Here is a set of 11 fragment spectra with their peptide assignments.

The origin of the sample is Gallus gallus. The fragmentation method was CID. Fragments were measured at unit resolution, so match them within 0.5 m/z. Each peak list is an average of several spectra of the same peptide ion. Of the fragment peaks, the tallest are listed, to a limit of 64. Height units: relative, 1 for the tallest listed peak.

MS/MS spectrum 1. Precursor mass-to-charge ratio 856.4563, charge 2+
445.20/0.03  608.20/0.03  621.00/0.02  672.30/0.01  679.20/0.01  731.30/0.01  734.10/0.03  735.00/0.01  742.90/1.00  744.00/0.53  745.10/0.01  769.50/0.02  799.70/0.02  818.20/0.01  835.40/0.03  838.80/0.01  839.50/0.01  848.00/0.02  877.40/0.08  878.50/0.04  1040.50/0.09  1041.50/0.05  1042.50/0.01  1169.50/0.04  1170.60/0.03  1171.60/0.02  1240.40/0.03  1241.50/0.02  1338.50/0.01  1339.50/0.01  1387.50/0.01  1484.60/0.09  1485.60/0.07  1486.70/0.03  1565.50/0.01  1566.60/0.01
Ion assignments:
877.40 y7
1040.50 y8 +Y
1169.50 y9 +E
1240.40 y10 +A
621.00 y10^2
1484.60 y12 +PF
742.90 y12^2
835.40 b7
878.50 y7 iso1
1041.50 y8 iso1
1170.60 y9 iso1
1241.50 y10 iso1
1485.60 y12 iso1
Peptide matches:
1. NIPFAEYPTYKQIK (prob. 0.99)
Calculated mass: 1710.8981 Da
Bond coverage: 5 of 13
Protein match: Vitellogenin-2 (VTG2, P02845)

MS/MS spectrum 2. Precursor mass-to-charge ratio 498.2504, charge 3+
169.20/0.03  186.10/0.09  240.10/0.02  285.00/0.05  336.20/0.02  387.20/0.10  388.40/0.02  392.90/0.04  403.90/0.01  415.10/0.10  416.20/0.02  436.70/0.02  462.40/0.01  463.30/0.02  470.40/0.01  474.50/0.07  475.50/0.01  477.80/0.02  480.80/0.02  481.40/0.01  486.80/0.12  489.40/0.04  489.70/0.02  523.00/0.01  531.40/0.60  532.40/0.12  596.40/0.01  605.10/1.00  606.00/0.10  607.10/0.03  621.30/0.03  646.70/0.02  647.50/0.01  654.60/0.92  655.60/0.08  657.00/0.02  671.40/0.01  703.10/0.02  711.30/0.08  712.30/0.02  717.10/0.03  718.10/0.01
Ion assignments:
392.90 y6^2
531.40 y8^2 +NY
605.10 y9^2 +F
654.60 y10^2 +V
436.70 y10^3
711.30 y11^2 +N
186.10 b2 +AN
285.00 b3 +V
169.20 b2-17
415.10 b4-17
416.20 b4-17 iso1
Peptide matches:
1. ANVFNYLNHC[+57.0215]IK (prob. 0.99)
Calculated mass: 1491.7293 Da
Bond coverage: 5 of 11
Protein match: Ovostatin (P20740)

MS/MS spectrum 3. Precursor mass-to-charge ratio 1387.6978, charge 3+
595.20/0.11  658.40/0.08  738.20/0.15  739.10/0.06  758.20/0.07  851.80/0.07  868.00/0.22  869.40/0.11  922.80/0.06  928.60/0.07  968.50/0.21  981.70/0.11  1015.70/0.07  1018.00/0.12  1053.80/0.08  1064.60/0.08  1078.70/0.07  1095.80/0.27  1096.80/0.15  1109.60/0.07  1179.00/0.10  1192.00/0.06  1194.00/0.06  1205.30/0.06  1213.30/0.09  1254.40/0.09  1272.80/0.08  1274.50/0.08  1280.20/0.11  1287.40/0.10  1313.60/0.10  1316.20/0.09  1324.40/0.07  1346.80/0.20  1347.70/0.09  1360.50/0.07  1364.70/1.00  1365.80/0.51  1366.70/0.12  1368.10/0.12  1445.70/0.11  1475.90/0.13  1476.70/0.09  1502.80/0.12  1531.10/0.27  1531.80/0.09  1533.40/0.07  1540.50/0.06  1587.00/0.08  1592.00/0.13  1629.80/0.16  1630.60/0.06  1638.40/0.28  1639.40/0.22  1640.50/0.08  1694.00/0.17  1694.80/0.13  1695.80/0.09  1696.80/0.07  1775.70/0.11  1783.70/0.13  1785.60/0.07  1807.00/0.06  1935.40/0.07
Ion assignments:
658.40 y5
981.70 y8 +LPI
1095.80 y9 +N
1364.70 y12 +PGD
1592.00 y14 +VQ
1018.00 y19^2
1109.60 y21^2 +LA
1316.20 y24^2 +YLH
1445.70 y27^2 +SGN
1531.10 y29^2 +GN
1280.20 y36^3
595.20 b6
1272.80 b12
1064.60 b20^2
1078.70 y9-17
1346.80 y12-18
1475.90 y13-17
1638.40 y31^2 or b32-18^2
1096.80 y9 iso1
1347.70 y12-18 iso1
1365.80 y12 iso1
Peptide matches:
1. Q[-17.0265]IVAEAYQSQGNSGNYLHLAVGASQVQPGDNLPINFHLK (prob. 0.90)
Calculated mass: 4160.0716 Da
Bond coverage: 12 of 38

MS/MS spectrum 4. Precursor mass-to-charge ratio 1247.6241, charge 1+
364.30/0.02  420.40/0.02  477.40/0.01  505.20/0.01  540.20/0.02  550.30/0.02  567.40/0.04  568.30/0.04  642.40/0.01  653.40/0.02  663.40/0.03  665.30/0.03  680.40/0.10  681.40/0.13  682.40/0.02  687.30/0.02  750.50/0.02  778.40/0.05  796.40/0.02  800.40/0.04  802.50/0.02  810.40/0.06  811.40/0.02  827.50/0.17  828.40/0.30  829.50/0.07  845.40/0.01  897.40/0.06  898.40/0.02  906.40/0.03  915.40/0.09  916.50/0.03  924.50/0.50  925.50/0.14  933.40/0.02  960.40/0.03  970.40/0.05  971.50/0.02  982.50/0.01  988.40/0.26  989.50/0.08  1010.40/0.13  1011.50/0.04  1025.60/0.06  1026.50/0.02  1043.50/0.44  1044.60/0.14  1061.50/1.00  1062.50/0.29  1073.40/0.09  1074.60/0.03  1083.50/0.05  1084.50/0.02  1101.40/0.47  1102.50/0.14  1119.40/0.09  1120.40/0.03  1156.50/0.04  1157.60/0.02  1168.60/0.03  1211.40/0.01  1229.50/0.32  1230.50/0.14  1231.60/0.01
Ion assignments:
680.40 y5
827.50 y6 +F
924.50 y7 +P
1061.50 y8 +H
681.40 b6
828.40 b7 +F
988.40 b8 +C[+57.0215]
1101.40 b9 +I
1043.50 y8-18
810.40 b7-18
970.40 b8-18
1083.50 b9-18
1229.50 prec-18
682.40 b6 iso1
829.50 b7 iso1
925.50 y7 iso1
971.50 b8-18 iso1
989.50 b8 iso1
1044.60 y8-18 iso1
1062.50 y8 iso1
1084.50 b9-18 iso1
1102.50 b9 iso1
Peptide matches:
1. ADHPFLFC[+57.0215]IK (prob. 0.99)
Calculated mass: 1246.6169 Da
Bond coverage: 8 of 9
Protein match: Ovalbumin (SERPINB14, P01012)

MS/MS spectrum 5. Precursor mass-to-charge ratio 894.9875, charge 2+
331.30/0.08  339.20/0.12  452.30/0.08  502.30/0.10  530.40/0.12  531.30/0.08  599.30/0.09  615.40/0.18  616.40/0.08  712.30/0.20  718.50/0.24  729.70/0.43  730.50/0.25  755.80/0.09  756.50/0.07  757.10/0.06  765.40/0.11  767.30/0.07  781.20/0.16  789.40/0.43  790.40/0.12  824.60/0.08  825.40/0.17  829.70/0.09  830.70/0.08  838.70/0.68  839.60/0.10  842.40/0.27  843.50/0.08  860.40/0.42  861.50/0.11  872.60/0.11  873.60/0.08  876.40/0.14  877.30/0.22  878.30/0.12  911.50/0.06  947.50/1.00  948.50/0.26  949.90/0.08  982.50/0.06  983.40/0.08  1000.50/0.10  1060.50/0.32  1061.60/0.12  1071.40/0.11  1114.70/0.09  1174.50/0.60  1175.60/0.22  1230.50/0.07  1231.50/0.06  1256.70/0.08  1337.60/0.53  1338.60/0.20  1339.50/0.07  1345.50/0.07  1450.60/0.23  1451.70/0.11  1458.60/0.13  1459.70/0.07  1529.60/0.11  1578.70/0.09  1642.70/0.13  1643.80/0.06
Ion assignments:
331.30 y3 +AIK
718.50 y6 +C[+57.0215]NI
789.40 y7 +A
860.40 y8 +A
947.50 y9 +S
1060.50 y10 +L
1174.50 y11 +N
1337.60 y12 +Y
1450.60 y13 +L
1578.70 y14 +Q
838.70 y15^2 +P
339.20 b3 +IPQ
452.30 b4 +L
615.40 b5 +Y
842.40 b7 +NL
1000.50 b9 +SA
1071.40 b10 +A
1345.50 b12 +C[+57.0215]N
1458.60 b13 +I
1529.60 b14 +A
1642.70 b15 +I
712.30 b6-17
825.40 b7-17
911.50 b8-18
982.50 b9-18
983.40 b9-17
616.40 b5 iso1
790.40 y7 iso1
843.50 b7 iso1
861.50 y8 iso1
948.50 y9 iso1
1061.60 y10 iso1
1175.60 y11 iso1
1338.60 y12 iso1
1451.70 y13 iso1
1459.70 b13 iso1
1643.80 b15 iso1
Peptide matches:
1. IPQLYNLSAAC[+57.0215]NIAIK (prob. 0.99)
Calculated mass: 1787.9604 Da
Bond coverage: 14 of 15

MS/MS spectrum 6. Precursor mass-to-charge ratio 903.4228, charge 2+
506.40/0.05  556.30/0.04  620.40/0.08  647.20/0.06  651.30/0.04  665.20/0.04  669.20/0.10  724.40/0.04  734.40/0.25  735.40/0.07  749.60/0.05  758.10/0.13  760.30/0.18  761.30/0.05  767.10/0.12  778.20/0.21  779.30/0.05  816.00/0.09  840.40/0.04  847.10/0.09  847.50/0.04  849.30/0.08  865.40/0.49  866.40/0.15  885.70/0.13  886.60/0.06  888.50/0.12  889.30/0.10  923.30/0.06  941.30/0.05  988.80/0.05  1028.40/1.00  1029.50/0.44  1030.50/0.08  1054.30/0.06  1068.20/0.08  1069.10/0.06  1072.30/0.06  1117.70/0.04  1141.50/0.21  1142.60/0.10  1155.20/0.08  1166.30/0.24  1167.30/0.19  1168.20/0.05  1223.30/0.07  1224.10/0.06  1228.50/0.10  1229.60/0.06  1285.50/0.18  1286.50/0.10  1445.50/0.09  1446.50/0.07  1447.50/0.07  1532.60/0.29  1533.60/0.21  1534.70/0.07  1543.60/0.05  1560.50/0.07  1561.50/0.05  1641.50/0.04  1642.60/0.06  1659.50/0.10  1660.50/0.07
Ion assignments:
620.40 y5
734.40 y6 +N
865.40 y7 +M
1028.40 y8 +Y
1141.50 y9 +I
1228.50 y10 +S
1285.50 y11 +G
1445.50 y12 +C[+57.0215]
1532.60 y13 +S
767.10 y13^2
847.10 y14^2 +C[+57.0215]
665.20 b6
778.20 b7 +I
941.30 b8 +Y
1072.30 b9 +M
1447.50 b12 +NNF
1560.50 b13 +I
1659.50 b14 +V
647.20 b6-18
760.30 b7-18
923.30 b8-18
1054.30 b9-18
1543.60 b13-17
1642.60 b14-17
735.40 y6 iso1
761.30 b7-18 iso1
779.30 b7 iso1
866.40 y7 iso1
1029.50 y8 iso1
1142.60 y9 iso1
1229.60 y10 iso1
1286.50 y11 iso1
1446.50 y12 iso1
1533.60 y13 iso1
1561.50 b13 iso1
1660.50 b14 iso1
Peptide matches:
1. IC[+57.0215]SC[+57.0215]GSIYMNNFIVK (prob. 0.99)
Calculated mass: 1804.8310 Da
Bond coverage: 13 of 14
Protein match: Mucin-5B (MUC5B, Q98UI9)

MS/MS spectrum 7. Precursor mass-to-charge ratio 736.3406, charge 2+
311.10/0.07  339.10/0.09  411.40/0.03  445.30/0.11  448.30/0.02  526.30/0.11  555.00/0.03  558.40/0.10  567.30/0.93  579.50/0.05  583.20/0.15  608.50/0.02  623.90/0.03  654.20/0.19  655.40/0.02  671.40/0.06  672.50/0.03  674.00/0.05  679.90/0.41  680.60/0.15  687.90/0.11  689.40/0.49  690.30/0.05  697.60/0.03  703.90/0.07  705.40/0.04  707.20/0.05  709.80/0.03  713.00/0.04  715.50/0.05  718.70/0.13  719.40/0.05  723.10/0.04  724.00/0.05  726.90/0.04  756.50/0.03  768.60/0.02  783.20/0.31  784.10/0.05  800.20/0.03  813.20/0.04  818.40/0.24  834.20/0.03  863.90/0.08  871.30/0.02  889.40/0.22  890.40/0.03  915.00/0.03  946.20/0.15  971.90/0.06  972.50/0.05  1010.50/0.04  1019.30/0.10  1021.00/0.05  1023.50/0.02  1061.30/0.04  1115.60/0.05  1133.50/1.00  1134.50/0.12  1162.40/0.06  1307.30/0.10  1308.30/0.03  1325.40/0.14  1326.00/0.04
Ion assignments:
526.30 y4
689.40 y5 +Y
818.40 y6 +E
889.40 y7 +A
445.30 y7^2
1133.50 y9 +PF
567.30 y9^2
623.90 y10^2 +I
680.60 y11^2 +N
339.10 b3 +Q[-17.0265]NI
583.20 b5 +PF
654.20 b6 +A
783.20 b7 +E
946.20 b8 +Y
1061.30 b9 +D
1162.40 b10 +T
1325.40 b11 +Y
800.20 y6-18
871.30 y7-18
1019.30 y8-17
558.40 y9-18^2
1307.30 b11-18
311.10 a3
690.30 y5 iso1
784.10 b7 iso1
890.40 y7 iso1
1134.50 y9 iso1
1308.30 b11-18 iso1
Peptide matches:
1. Q[-17.0265]NIPFAEYDTYK (prob. 0.99)
Calculated mass: 1470.6667 Da
Bond coverage: 10 of 11

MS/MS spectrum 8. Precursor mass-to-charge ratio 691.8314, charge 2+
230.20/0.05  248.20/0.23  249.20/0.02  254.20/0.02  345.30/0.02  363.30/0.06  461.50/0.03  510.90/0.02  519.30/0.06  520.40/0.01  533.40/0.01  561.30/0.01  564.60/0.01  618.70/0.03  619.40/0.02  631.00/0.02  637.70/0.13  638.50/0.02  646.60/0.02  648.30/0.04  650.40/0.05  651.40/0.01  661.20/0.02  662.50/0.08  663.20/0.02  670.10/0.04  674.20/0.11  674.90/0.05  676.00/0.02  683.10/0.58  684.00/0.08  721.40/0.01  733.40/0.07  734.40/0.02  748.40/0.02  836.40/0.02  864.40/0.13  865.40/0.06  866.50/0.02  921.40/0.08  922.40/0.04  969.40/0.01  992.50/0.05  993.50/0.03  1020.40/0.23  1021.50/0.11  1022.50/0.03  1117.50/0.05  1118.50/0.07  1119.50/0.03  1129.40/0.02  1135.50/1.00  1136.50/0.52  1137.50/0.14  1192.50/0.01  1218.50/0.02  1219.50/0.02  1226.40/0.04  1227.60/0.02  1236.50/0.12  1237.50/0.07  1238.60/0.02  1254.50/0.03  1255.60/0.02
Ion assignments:
248.20 y2 +TK
363.30 y3 +D
519.30 y5 +GV
650.40 y6 +M
254.20 b2 +RP
561.30 b4 +C[+57.0215]F
733.40 b6 +TA
864.40 b7 +M
921.40 b8 +G
1020.40 b9 +V
1135.50 b10 +D
1236.50 b11 +T
230.20 y2-18
1117.50 b10-18
1118.50 b10-17
1218.50 b11-18
992.50 a9
683.10 prec-18^2
520.40 y5 iso1
651.40 y6 iso1
734.40 b6 iso1
865.40 b7 iso1
922.40 b8 iso1
1021.50 b9 iso1
1119.50 b10-17 iso1
1136.50 b10 iso1
1237.50 b11 iso1
Peptide matches:
1. RPC[+57.0215]FTAMGVDTK (prob. 0.99)
Calculated mass: 1381.6482 Da
Bond coverage: 8 of 11
Protein match: Albumin (ALB, P19121)

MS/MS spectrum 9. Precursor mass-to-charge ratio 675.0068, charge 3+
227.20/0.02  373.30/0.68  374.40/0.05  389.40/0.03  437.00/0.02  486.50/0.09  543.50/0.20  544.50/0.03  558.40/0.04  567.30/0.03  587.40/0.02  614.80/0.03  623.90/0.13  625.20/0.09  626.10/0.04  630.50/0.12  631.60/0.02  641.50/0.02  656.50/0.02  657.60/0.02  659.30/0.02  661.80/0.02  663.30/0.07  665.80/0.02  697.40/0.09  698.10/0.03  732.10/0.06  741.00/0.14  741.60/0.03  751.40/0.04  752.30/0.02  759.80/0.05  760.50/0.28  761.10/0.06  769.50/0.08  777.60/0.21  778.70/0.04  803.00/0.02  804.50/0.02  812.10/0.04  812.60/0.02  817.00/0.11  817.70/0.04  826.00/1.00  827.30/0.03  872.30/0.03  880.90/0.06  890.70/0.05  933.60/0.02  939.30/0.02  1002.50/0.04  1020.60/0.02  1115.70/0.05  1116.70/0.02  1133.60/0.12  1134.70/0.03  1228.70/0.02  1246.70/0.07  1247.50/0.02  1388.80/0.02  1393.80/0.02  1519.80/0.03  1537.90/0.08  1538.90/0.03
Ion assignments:
373.30 y3 +PEK
486.50 y4 +I
543.50 y5 +G
630.50 y6 +S
777.60 y7 +F
389.40 y7^2
890.70 y8 +L
641.50 b5
804.50 b6 +Y
933.60 b7 +E
1020.60 b8 +S
1133.60 b9 +I
1246.70 b10 +L
623.90 b10^2
1393.80 b11 +F
697.40 b11^2
741.00 b12^2 +S
1537.90 b13 +G
769.50 b13^2
826.00 b14^2 +I
1002.50 b8-18
1115.70 b9-18
558.40 b9-18^2
1228.70 b10-18
732.10 b12-18^2
1519.80 b13-18
817.00 b14-18^2
760.50 y7-17 or b13-18^2
374.40 y3 iso1
544.50 y5 iso1
631.60 y6 iso1
778.70 y7 iso1
1134.70 b9 iso1
1247.50 b10 iso1
1538.90 b13 iso1
Peptide matches:
1. VYTYNYESILFSGIPEK (prob. 0.99)
Calculated mass: 2021.9986 Da
Bond coverage: 10 of 16
Protein match: Vitellogenin-1 (VTG1, P87498)

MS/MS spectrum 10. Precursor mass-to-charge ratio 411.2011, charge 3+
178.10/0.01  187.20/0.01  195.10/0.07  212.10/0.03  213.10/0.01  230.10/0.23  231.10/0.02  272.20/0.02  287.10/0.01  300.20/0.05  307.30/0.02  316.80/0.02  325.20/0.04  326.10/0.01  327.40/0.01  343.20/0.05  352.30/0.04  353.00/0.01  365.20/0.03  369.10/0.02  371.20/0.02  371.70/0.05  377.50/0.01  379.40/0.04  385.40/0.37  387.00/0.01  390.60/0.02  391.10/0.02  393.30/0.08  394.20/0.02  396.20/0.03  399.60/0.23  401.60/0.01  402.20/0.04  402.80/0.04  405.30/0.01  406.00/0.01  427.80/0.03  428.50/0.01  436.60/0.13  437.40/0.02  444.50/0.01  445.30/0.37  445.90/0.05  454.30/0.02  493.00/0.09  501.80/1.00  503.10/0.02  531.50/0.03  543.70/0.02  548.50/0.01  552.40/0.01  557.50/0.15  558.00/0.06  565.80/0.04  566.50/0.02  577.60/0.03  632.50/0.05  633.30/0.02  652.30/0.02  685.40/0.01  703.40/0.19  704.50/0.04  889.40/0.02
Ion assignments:
307.30 y3 +GCK
632.50 y6 +TSH
316.80 y6^2
703.40 y7 +A
352.30 y7^2
445.30 y8^2 +W
501.80 y9^2 +I
565.80 y10^2 +Q
230.10 b2 +TQ
343.20 b3 +I
493.00 y9-18^2
212.10 b2-18
325.20 b3-18
436.60 y8-18^2 or y8-17^2
704.50 y7 iso1
Peptide matches:
1. TQIWATSHGCK (prob. 0.99)
Calculated mass: 1230.5815 Da
Bond coverage: 6 of 10

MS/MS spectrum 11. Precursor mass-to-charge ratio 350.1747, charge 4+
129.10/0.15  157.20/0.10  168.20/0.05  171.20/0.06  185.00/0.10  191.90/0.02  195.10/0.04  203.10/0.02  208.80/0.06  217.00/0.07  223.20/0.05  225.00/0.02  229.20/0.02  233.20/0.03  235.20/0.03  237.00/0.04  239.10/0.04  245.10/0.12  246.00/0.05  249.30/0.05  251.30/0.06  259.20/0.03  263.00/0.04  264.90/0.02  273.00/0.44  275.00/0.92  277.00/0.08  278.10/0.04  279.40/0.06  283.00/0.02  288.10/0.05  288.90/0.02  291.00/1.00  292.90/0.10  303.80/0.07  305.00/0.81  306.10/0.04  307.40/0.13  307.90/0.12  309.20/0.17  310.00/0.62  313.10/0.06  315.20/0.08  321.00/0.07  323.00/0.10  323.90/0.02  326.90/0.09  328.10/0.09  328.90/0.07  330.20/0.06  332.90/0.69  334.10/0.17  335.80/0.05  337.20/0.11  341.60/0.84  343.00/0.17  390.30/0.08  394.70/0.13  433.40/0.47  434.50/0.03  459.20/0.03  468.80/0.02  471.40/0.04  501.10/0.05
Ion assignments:
332.90 y10^3
171.20 b2 +VA
315.20 b4 +SG
459.20 b6 +SG
323.00 b8^2 +DA
Peptide matches:
1. VASGSGDAISPGSHR (prob. 0.90)
Calculated mass: 1396.6695 Da
Bond coverage: 5 of 14
Protein match: Drebrin (DBN1, P18302)